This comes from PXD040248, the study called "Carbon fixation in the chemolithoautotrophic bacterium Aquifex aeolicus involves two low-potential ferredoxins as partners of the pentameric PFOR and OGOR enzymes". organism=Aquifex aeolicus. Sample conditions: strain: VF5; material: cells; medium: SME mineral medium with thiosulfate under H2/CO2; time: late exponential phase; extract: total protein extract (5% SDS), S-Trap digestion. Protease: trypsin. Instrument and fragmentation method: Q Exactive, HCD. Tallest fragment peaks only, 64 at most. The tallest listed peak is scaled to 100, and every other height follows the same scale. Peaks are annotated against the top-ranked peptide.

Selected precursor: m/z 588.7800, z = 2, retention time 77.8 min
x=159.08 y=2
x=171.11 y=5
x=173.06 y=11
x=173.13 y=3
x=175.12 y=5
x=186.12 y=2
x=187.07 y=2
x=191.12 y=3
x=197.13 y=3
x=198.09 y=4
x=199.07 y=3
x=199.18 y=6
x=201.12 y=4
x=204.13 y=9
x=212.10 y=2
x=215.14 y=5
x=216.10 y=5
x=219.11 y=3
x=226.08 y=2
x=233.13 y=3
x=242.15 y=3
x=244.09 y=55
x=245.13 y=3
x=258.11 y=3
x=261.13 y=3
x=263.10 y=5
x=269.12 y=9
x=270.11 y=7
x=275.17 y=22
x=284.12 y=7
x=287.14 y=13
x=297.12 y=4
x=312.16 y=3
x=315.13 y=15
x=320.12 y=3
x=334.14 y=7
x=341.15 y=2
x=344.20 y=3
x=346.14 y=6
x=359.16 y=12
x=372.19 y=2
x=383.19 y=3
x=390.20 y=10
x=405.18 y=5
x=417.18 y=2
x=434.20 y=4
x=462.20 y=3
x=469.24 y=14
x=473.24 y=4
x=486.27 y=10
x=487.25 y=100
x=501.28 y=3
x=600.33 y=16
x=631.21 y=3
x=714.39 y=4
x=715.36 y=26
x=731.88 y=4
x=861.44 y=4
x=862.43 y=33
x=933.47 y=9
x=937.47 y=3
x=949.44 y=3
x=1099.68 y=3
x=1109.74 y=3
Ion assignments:
  204.13 y2
  275.17 y3
  390.20 y4
  487.25 y5
  600.33 y6
  715.36 y7
  862.43 y8
  933.47 y9
  173.06 b2
  244.09 b3
  315.13 b4
  462.20 b5
  186.12 y2-H2O
  372.19 y4-H2O
  226.08 b3-H2O
  297.12 b4-H2O
  216.10 a3
  287.14 a4
  434.20 a5
  159.08 internal DA-CO
  187.07 internal DA
  191.12 internal AF-CO
  219.11 internal AF
  258.11 internal DAA
  263.10 internal FD
  284.12 internal PN(+0.98)A
  334.14 internal AFD
  405.18 internal DAAF
  473.24 internal FDIP
First choice: GDAAFDIPN(+0.98)AGK (prob. 0.99)
Mods: deamidation on N9
Theoretical neutral mass: 1175.5459 Da
Error: -0.4 ppm
Explained intensity: 71%
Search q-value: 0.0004
Organism: Aquifex aeolicus
Measured neutral mass: 1175.545 Da
Order not shown by the fragments: G1-D2, G11-K12